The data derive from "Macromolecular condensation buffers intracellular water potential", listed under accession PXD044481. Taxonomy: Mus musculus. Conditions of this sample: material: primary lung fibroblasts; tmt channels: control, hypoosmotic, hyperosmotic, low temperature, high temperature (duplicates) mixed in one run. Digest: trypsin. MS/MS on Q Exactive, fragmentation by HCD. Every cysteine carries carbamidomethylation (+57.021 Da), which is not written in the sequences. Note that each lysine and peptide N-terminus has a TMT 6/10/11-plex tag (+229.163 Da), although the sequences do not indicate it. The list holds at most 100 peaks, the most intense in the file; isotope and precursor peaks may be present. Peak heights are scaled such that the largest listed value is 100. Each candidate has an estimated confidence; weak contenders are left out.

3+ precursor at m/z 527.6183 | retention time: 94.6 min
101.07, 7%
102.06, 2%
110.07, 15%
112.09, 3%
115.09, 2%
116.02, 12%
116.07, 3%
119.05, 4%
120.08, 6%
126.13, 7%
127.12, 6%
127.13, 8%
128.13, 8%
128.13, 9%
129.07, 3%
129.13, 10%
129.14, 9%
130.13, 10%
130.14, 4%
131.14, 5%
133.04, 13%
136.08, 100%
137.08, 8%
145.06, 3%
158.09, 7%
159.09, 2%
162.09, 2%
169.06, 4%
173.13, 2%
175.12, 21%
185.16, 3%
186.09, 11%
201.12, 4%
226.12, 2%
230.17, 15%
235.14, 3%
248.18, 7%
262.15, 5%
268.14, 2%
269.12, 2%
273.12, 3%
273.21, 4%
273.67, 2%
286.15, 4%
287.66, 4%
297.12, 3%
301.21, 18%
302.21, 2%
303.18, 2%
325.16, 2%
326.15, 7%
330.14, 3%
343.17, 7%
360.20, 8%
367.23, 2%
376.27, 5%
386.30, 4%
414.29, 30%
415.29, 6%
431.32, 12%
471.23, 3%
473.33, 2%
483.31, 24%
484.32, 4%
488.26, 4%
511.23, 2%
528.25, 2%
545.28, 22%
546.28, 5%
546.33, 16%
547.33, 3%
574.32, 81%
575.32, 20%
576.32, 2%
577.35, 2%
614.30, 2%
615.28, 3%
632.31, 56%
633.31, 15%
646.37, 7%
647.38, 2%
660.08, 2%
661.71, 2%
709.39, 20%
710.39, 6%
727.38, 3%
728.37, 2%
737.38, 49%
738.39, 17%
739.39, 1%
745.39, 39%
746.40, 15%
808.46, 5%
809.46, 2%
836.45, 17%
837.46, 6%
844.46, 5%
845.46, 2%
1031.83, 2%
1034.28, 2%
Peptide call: ALCYVISGQGQR, 0.99
Formula: C65[13C]4H114N19[15N]O20S; Monoisotopic mass: 1579.8344 Da; Error: -0.8 ppm; Bonds covered: 11 of 11; Source protein: Microtubule-associated protein 1S (Map1s, Q8C052); Protein positions: 887-898; Species: Mus musculus; Measured neutral mass: 1579.833 Da; Order not fixed by the main ion series: none
Peak annotations: imm. Q = 101.07 | imm. R-NH3 = 112.09 | reporter = 126.13 | reporter = 127.12 | reporter = 127.13 | reporter = 128.13 | reporter = 128.13 | reporter = 129.13 | reporter = 129.14 | reporter = 130.13 | reporter = 130.14 | reporter = 131.14 | imm. C(cam) = 133.04 | imm. Y = 136.08 | imm. Y isotope = 137.08 | int(SG) = 145.06 | y1-NH3 = 158.09 | int(IS-CO) = 173.13 | y1 = 175.12 | int(GQ) = 186.09 | int(IS) = 201.12 | cleaved tag = 230.17 | int(SGQ) = 273.12 | a1 = 273.21 | y2-NH3 = 286.15 | b1 = 301.21 | b1 isotope = 302.21 | y2 = 303.18 | int(SGQG) = 330.14 | y3-NH3 = 343.17 | y3 = 360.20 | a2 = 386.30 | b2 = 414.29 | b2 isotope = 415.29 | y4-NH3 = 471.23 | y4 = 488.26 | y5 = 545.28 | y5 isotope = 546.28 | a3 = 546.33 | a3 isotope = 547.33 | b3 = 574.32 | b3 isotope = 575.32 | y6-H2O = 614.30 | y6-NH3 = 615.28 | y6 = 632.31 | y6 isotope = 633.31 | a4 = 709.39 | a4 isotope = 710.39 | y7-H2O = 727.38 | y7-NH3 = 728.37 | b4 = 737.38 | b4 isotope = 738.39 | b4 2nd isotope = 739.39 | y7 = 745.39 | y7 isotope = 746.40 | a5 = 808.46 | a5 isotope = 809.46 | b5 = 836.45 | b5 isotope = 837.46 | y8 = 844.46 | y8 isotope = 845.46